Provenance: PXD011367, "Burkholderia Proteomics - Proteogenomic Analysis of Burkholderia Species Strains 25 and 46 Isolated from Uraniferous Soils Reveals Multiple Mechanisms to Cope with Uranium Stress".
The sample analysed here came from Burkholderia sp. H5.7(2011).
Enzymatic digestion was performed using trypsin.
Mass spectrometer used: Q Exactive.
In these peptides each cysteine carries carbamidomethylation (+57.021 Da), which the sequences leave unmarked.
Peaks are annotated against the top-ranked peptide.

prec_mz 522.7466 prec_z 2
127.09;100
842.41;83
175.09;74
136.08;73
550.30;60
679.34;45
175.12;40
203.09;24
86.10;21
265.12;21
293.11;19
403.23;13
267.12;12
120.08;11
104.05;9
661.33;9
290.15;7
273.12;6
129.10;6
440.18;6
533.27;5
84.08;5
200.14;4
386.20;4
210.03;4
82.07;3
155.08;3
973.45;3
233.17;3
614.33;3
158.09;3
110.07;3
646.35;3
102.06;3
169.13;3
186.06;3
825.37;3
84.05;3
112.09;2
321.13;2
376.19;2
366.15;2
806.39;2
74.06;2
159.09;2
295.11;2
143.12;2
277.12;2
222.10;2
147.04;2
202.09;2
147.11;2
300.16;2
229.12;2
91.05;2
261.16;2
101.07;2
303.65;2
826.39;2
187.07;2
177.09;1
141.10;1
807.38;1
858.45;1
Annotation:
84.05,imm(E-H2O)
86.10,imm(L/I)
102.06,imm(E)
104.05,imm(M)
112.09,imm(R-NH3)
120.08,imm(F)
136.08,imm(Y)
158.09,y1-NH3
175.09,a2
175.12,y1
203.09,b2
229.12,int. LD
233.17,int. FL-CO
261.16,int. FL
265.12,int. YE-CO
267.12,int. MY-CO
273.12,y2-NH3
277.12,int. EF
290.15,y2
293.11,int. YE
295.11,int. MY
366.15,b3
376.19,int. FLD
386.20,y3-NH3
403.23,y3
440.18,int. YEF
533.27,y4-NH3
550.30,y4
661.33,y5-H2O
679.34,y5
825.37,y6-NH3
842.41,y6
973.45,y7
Assignment: AMYEFLDR (confidence 99%)
PTMs: none
Formula: C47H69N11O14S
Calculated mass: 1043.4746 Da
Precursor error: +3.9 ppm
Intensity explained: 77%
Bond coverage: 7 of 7
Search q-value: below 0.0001